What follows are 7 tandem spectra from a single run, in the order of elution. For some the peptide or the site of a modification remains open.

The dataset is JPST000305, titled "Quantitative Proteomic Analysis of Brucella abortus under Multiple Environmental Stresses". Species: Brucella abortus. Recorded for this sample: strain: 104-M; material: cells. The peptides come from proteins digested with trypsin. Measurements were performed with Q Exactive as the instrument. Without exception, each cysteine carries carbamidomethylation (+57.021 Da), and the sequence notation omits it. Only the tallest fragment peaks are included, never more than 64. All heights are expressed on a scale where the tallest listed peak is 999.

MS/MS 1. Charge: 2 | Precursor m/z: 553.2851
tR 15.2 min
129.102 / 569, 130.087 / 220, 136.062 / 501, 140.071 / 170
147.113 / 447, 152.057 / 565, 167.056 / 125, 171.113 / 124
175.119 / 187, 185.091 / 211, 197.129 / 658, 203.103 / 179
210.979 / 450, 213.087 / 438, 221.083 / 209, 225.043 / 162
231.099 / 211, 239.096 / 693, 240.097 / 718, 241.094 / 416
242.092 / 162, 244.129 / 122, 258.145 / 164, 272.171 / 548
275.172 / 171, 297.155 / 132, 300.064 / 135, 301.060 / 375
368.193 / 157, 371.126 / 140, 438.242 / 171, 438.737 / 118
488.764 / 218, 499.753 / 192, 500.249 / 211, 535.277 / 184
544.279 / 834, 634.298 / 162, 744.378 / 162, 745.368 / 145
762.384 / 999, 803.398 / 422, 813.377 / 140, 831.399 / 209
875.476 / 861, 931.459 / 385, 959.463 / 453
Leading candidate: no confident match

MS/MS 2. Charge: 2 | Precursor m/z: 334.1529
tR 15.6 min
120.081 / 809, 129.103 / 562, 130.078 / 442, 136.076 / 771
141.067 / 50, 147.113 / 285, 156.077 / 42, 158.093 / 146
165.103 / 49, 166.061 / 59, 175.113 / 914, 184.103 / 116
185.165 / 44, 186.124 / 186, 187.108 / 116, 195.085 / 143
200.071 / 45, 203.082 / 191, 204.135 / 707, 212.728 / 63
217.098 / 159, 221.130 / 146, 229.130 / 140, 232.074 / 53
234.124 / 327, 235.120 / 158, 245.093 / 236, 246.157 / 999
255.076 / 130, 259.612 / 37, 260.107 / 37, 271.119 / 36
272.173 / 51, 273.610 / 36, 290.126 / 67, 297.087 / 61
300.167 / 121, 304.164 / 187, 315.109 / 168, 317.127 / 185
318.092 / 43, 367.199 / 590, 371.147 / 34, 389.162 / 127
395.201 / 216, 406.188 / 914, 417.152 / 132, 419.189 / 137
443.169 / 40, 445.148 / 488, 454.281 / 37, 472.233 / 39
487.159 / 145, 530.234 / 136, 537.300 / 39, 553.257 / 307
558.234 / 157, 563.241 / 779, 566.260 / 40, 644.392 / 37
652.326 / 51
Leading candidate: not identified

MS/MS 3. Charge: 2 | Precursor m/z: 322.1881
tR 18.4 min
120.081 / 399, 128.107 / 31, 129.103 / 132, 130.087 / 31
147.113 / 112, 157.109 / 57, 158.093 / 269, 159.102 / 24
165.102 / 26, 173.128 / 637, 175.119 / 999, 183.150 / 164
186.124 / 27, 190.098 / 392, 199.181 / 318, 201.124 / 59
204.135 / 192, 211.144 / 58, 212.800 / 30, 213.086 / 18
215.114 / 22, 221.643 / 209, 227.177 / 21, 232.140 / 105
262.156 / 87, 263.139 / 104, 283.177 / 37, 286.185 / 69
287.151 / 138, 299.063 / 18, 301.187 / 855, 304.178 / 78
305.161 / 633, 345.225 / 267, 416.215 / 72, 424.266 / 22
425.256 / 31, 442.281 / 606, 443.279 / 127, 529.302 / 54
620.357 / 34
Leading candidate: no reliable match

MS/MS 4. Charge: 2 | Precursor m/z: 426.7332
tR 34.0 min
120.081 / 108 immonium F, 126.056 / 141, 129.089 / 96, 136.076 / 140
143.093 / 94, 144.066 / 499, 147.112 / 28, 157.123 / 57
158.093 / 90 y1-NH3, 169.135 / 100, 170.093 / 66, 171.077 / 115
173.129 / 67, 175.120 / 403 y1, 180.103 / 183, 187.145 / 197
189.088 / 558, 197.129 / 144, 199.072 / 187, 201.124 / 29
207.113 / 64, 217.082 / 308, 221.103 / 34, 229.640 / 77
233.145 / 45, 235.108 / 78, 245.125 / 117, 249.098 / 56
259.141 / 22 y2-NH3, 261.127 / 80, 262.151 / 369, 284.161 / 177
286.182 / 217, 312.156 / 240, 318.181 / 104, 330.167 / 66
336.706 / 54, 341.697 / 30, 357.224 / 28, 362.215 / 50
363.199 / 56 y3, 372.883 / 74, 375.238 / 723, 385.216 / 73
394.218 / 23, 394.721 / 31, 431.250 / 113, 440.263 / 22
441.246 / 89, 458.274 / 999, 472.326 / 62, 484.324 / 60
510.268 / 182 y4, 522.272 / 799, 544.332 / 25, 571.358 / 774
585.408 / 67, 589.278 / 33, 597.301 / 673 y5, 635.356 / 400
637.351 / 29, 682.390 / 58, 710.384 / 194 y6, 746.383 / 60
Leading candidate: AAISFSTR (confidence 0.90)
Mods: none | Backbone bonds with an ion: 5 of 7

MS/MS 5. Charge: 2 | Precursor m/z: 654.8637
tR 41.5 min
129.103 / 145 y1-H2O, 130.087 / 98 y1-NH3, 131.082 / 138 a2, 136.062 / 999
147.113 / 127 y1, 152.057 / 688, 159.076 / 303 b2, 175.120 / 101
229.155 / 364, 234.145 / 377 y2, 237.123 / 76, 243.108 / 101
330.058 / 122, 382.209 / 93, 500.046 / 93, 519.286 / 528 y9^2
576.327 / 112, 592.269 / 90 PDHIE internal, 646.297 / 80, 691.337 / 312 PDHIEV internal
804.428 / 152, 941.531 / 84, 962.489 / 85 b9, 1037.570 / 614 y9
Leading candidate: SALPDHIEVISK (confidence 0.90)
Mods: none | Backbone bonds with an ion: 5 of 11

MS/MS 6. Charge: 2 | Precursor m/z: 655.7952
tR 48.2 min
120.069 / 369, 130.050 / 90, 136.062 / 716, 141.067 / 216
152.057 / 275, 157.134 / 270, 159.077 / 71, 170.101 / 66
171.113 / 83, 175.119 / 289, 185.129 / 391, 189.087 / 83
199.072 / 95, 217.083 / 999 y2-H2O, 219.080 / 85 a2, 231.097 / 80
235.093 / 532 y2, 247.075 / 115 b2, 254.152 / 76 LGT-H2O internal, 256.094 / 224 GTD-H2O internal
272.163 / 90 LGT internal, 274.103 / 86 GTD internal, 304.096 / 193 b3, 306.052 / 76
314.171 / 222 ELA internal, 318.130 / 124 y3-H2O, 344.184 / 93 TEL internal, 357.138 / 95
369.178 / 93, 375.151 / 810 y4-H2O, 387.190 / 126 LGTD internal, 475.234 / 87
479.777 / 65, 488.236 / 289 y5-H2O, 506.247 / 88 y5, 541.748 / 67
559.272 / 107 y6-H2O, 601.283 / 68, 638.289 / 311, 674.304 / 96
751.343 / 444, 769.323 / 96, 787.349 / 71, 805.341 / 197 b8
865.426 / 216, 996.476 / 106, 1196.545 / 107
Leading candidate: MDGSTELALGTDT (confidence 0.75)

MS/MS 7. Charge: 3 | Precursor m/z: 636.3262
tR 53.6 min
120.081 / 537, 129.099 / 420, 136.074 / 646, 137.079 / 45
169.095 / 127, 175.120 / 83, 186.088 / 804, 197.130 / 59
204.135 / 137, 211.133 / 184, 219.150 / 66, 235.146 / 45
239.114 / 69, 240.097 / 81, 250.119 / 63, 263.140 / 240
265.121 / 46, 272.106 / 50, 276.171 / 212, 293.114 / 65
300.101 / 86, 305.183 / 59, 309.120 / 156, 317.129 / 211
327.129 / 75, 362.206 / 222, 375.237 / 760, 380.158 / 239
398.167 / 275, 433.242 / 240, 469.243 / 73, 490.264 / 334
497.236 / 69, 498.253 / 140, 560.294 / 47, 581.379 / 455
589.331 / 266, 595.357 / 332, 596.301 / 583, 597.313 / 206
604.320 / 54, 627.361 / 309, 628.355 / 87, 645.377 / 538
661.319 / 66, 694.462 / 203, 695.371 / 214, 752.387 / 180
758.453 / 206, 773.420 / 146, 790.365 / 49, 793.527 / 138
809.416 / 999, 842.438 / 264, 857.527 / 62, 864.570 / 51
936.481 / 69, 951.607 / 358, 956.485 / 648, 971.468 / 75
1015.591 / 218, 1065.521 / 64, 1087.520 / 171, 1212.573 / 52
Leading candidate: unknown